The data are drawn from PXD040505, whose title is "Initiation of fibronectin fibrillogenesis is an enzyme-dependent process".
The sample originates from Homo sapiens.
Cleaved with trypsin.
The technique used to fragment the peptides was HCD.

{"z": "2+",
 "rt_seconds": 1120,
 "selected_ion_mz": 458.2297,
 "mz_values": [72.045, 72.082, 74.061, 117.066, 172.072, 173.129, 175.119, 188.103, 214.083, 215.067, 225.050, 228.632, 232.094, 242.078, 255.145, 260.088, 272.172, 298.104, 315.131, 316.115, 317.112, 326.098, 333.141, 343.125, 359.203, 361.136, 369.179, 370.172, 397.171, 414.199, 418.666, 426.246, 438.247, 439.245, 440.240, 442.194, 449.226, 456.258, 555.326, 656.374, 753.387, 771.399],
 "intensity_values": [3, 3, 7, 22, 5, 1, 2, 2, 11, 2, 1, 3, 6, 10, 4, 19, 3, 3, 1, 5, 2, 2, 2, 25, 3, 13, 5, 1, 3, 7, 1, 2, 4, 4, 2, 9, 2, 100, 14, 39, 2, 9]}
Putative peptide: (+57.02)-SDTVPSPR (85%) / something else (15%)
Precursor mass error: -1.0 ppm
Matched intensity: 82%
Bonds covered: 7 of 7
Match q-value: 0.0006
Protein match: Fibronectin (FN1, P02751)
Location: 904-911
Taxon: Homo sapiens
Explained peaks: 456.258: y_4; 656.374: y_6; 343.125: b_3-18; 117.066: a_1; 260.088: b_2; 555.326: y_5; 361.136: b_3; 242.078: b_2-18; 442.194: b_4-18; 771.399: y_7; 74.061: imm(T); 232.094: a_2; 255.145: y_2-17; 438.247: y_4-18; 272.172: y_2; 72.082: imm(V); 359.203: y_3; 228.632: y_4^2+; 449.226: p-18^2+; 333.141: a_3; 175.119: y_1; 753.387: y_7-18